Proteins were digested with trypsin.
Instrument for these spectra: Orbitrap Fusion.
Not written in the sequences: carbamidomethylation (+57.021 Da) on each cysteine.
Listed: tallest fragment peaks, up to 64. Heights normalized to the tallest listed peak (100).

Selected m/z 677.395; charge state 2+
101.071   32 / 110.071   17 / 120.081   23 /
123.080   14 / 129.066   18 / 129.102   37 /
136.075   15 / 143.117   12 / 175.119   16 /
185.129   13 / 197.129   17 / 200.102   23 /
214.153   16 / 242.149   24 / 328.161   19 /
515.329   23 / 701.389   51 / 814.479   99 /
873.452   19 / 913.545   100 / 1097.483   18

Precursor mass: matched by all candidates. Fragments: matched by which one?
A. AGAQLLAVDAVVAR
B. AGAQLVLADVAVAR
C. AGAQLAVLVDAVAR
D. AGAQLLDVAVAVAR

B

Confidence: 99%
Labelled peaks: 101.071: a2 | 129.066: b2 | 175.119: y1 | 185.129: int. LA | 200.102: b3 | 214.153: int. QL-CO | 242.149: int. QL | 328.161: b4 | 515.329: y5 | 701.389: y7 | 814.479: y8 | 913.545: y9